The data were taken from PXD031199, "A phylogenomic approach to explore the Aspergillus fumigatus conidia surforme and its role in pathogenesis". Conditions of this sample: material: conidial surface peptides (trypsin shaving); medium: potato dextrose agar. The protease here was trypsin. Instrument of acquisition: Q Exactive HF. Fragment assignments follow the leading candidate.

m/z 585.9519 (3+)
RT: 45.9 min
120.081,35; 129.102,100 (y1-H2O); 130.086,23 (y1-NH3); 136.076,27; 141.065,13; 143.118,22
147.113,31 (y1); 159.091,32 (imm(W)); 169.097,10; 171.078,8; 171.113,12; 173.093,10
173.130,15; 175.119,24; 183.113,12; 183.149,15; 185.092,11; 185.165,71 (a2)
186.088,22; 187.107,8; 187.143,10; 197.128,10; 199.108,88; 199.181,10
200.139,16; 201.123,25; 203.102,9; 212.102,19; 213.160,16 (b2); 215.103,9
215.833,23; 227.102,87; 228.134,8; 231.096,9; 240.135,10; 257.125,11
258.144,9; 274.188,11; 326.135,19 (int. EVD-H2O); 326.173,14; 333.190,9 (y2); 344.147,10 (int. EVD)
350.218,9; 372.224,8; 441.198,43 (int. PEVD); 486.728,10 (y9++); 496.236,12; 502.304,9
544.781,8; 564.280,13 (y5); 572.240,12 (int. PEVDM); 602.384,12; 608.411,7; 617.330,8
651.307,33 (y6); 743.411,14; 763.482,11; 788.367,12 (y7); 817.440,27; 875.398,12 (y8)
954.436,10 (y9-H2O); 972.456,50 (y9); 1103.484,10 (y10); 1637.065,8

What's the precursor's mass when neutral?
Take the m/z, subtract 1.00728, multiply what remains by 3, and you get 1754.834 Da.

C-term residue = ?
Residue: lysine (K).

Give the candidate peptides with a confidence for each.
VIPEVDMPSHSSSGWK
Chance of being right: 0.99

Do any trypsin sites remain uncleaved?
Count: 0.